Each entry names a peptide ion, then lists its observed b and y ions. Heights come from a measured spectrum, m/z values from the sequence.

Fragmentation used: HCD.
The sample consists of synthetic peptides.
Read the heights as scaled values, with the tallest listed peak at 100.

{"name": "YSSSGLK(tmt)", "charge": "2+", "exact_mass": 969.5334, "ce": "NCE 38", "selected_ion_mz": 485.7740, "masses": [251.103,376.276,489.360,546.381,633.413,720.445,807.477], "heights": [18,100,36,68,44,52,25], "assignment": ["b2","y1","y2","y3","y4","y5","y6"]}

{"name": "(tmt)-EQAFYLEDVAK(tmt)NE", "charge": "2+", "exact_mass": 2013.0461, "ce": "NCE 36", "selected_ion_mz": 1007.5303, "masses": [359.213,487.271,558.308,619.361,690.398,705.377,789.467,868.440,876.982,904.494,934.004,981.524,1033.536,1110.567,1146.620,1225.594,1309.684,1324.662,1395.699,1456.752,1527.789], "heights": [79,87,100,52,52,84,79,70,37,29,21,41,28,26,30,63,39,16,17,18,13], "assignment": ["b1","b2","b3","y3","y4","b4","y5","b5","b11^2","y6","b12^2","b6","y7","b7","y8","b8","y9","b9","b10","y10","y11"]}

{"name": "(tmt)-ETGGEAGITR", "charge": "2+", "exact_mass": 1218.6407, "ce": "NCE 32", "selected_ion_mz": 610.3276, "masses": [175.119,276.167,359.213,446.272,460.260,517.309,574.303,703.346,760.395,774.383,831.405,861.442,944.489,1045.536], "heights": [51,5,41,6,16,70,9,83,31,24,100,75,59,39], "assignment": ["y1","y2","b1","y4","b2","y5","b4","b5","y8","b6","b7","y9","b8","b9"]}

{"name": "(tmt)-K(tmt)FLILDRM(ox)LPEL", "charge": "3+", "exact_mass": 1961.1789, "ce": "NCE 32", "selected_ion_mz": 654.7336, "masses": [132.102,261.145,294.218,358.197,367.752,424.294,471.281,480.836,537.378,587.428,594.891,672.942,734.497,746.460,774.418,803.002,847.581,889.445,916.049,960.665,1002.529,1115.613,1188.776,1228.697,1375.765], "heights": [11,4,38,79,42,100,7,54,23,4,69,11,2,4,8,10,2,4,6,2,7,5,2,2,1], "assignment": ["y1","y2","b1^2","y3","b2^2","b3^2","y4","b4^2","b5^2","b1","b6^2","b7^2","b2","b8^2","y6","b9^2","b3","y7","b11^2","b4","y8","y9","b6","y10","y11"]}

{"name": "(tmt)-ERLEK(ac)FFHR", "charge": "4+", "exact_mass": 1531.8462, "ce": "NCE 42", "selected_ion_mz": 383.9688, "masses": [156.593,175.119,230.127,258.161,312.178,314.703,359.213,379.224,459.246,464.277,515.314,606.315,757.441], "heights": [18,100,4,46,73,4,13,60,36,12,3,13,24], "assignment": ["y2^2","y1","y3^2","b2^2","y2","b3^2","b1","b4^2","y3","b5^2","b2","y4","b4"]}

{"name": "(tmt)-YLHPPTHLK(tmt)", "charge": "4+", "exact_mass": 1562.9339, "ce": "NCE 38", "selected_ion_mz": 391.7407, "masses": [307.862,313.713,322.192,364.237,370.718,376.276,393.234,412.763,461.290,469.768,489.360,506.318,626.419,643.377,727.466,824.519], "heights": [2,38,9,12,3,81,100,15,16,3,64,76,12,27,7,5], "assignment": ["y6^3","y3^2","b3^2","y4^2","b4^2","y1","b1","y5^2","y6^2","b6^2","y2","b2","y3","b3","y4","y5"]}

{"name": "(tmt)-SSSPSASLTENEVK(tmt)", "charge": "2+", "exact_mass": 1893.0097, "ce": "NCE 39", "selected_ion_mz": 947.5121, "masses": [317.202,376.276,404.234,475.344,491.266,588.319,604.387,675.351,718.430,746.388,833.420,847.472,946.504,948.520,1047.552,1061.604,1148.636,1176.595,1219.673,1290.637,1306.705,1403.758,1419.680,1490.790,1518.749,1577.822], "heights": [41,100,52,52,74,1,18,24,37,25,31,13,15,20,9,8,13,7,6,6,3,9,7,3,3,1], "assignment": ["b1","y1","b2","y2","b3","b4","y3","b5","y4","b6","b7","y5","b8","y6","b9","y7","y8","b10","y9","b11","y10","y11","b12","y12","b13","y13"]}

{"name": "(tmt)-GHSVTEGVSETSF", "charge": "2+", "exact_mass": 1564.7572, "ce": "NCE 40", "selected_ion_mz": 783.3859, "masses": [166.086,253.118,287.192,354.166,420.724,424.251,449.235,498.769,511.283,542.285,610.351,711.399,840.441,897.463,996.531,1083.563,1212.606], "heights": [30,27,12,3,23,44,100,2,74,4,79,24,31,65,15,5,3], "assignment": ["y1","y2","b1","y3","b6^2","b2","b7^2","b8^2","b3","b9^2","b4","b5","b6","b7","b8","b9","b10"]}

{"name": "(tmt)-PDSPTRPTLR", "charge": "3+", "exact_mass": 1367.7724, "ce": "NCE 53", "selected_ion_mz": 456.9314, "masses": [175.119,243.655,288.203,327.223,372.230,389.251,420.756,442.250,464.272,486.303,529.282], "heights": [95,2,11,3,7,10,1,100,4,35,27], "assignment": ["y1","y4^2","y2","b1","y6^2","y3","y7^2","b2","y8^2","y4","b3"]}

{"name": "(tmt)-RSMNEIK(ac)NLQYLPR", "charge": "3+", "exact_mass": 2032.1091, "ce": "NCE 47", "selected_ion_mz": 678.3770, "masses": [175.119,193.639,237.155,272.172,302.676,359.697,385.256,386.271,424.218,473.303,480.760,548.319,565.813,604.344,622.835,658.372,676.378,679.377,718.387,789.462,847.429,903.505,960.513,1073.610,1244.662], "heights": [82,17,10,89,7,35,21,27,100,7,19,38,32,12,34,7,26,8,28,16,58,18,19,8,4], "assignment": ["y1","b1^2","b2^2","y2","b3^2","b4^2","y3","b1","b5^2","b2","b6^2","y4","b7^2","b3","b8^2","y10^2","y5","b9^2","b4","y6","b5","y7","b6","y8","b8"]}

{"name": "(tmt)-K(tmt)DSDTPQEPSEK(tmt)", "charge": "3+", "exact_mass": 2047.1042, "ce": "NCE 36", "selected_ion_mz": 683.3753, "masses": [345.205,351.731,376.276,452.761,503.284,505.318,522.282,551.811,587.428,592.350,615.840,630.319,673.836,680.361,689.403,818.446,904.514,946.504,1005.562,1043.557,1144.605], "heights": [14,18,36,77,27,9,9,9,5,18,36,9,18,50,100,14,23,27,14,18,9], "assignment": ["y4^2","b2^2","y1","b4^2","b5^2","y2","y7^2","b6^2","b1","y3","b7^2","y9^2","y10^2","b8^2","y4","y5","b4","y6","b5","y7","y8"]}

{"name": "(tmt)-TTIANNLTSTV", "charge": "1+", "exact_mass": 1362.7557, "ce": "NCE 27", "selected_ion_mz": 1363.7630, "masses": [432.266,545.350,616.387,730.430,844.473,957.557,1058.604,1145.636,1246.684], "heights": [25,52,43,48,54,100,87,50,65], "assignment": ["b2","b3","b4","b5","b6","b7","b8","b9","b10"]}

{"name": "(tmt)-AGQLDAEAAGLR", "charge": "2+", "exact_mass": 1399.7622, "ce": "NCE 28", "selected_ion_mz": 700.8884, "masses": [175.119,288.203,301.207,345.224,358.229,416.262,458.248,486.287,487.299,599.371,616.341,687.378,714.398,785.435,802.405,914.478,915.489,985.515,1043.548,1056.552,1100.569,1113.574,1226.658], "heights": [55,3,47,8,12,7,4,19,53,17,3,99,100,7,11,29,16,10,3,11,19,13,12], "assignment": ["y1","y2","b1","y3","b2","y4","y9^2","b3","y5","b4","y6","y7","b5","b6","y8","b7","y9","b8","y10","b9","y11","b10","b11"]}